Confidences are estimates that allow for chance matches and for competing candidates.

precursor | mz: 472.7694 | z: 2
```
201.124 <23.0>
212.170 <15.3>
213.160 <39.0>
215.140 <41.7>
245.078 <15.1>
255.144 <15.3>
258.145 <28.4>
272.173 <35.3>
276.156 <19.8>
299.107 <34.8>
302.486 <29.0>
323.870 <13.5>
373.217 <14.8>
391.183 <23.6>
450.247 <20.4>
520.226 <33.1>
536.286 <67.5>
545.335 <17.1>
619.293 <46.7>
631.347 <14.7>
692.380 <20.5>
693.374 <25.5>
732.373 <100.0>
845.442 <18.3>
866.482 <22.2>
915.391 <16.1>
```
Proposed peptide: VLIVEDEK 99%
Modifications: none; Mass error: +1.7 ppm; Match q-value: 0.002; Species: Homo sapiens; Observed mass: 943.524 Da; Residues the ladder does not order: V1-L2, E7-K8
Fragment ions:
- b2, 213.160
- y2-H2O, 258.145
- y2, 276.156
- y3, 391.183
- y4, 520.226
- y5, 619.293
- y6, 732.373

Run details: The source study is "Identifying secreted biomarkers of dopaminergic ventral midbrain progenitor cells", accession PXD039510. Source organism: Homo sapiens. Sample conditions: method: label-free LC-MS/MS, Q Exactive HF-X. The peptides result from digestion with trypsin. Precursor fragmentation: HCD.